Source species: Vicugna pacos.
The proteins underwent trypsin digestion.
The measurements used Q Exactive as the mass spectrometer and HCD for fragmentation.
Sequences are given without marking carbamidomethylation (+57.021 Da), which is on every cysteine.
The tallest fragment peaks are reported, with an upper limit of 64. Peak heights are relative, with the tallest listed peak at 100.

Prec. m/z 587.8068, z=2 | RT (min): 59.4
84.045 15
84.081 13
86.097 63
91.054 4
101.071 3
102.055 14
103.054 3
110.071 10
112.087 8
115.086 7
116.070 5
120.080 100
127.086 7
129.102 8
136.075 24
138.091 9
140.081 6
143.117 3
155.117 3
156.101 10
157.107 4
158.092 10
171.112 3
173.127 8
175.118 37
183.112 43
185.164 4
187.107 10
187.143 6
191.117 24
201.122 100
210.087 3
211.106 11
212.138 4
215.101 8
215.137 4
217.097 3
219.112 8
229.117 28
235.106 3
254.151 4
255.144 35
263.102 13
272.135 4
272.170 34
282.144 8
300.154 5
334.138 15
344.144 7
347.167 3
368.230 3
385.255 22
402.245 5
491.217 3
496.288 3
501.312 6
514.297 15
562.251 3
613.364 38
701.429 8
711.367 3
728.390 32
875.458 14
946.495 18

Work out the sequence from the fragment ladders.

Precursor at m/z 587.8068 and 2+, hence neutral mass 1173.599 Da.

Series: y; read from: C-terminus; start: water plus a proton (19.018):
y1 175.118: +156.100 = R
y2 272.170: +97.052 = P
y3 385.255: +113.085 = L/I
y4 514.297: +129.042 = E
y5 613.364: +99.067 = V
y6 728.390: +115.026 = D
y7 875.458: +147.068 = F
y8 946.495: +71.037 = A
MH+ - last y ion: 228.11 = a gap that could be D + L/I, or E + V, or M + P

The b series is read from the N-terminus and starts from a proton (1.007):
b2 229.117: +228.110 = a gap that could be D + L/I, or E + V, or M + P
b3 300.154: +71.037 = A
b5 562.251: +262.097 = a gap that could be D + F, or M + M

That gives [228.110]AFDVELPR; these steps do not settle the rest. L stands for leucine or isoleucine, which have the same mass.

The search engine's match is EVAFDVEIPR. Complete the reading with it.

228.110: EV, 228.111 by calculation
Calculated mass 1173.603 Da; observed 1173.599 Da.

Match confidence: confident
Assignments:
* 84.045 = immonium E-H2O
* 86.097 = immonium L/I
* 102.055 = a1
* 112.087 = immonium R-NH3
* 120.080 = immonium F
* 143.117 = int. VA-CO
* 157.107 = y1-H2O
* 158.092 = y1-NH3
* 171.112 = int. VA
* 175.118 = y1
* 187.107 = int. DV-CO
* 191.117 = int. AF-CO
* 201.122 = a2
* 211.106 = b2-H2O
* 215.101 = int. DV
* 219.112 = int. AF
* 229.117 = b2
* 235.106 = int. FD-CO
* 255.144 = y2-NH3
* 263.102 = int. FD
* 272.170 = y2
* 282.144 = b3-H2O
* 300.154 = b3
* 334.138 = int. AFD
* 344.144 = int. DVE
* 368.230 = y3-NH3
* 385.255 = y3
* 496.288 = y4-H2O
* 514.297 = y4
* 562.251 = b5
* 613.364 = y5
* 711.367 = y6-NH3
* 728.390 = y6
* 875.458 = y7
* 946.495 = y8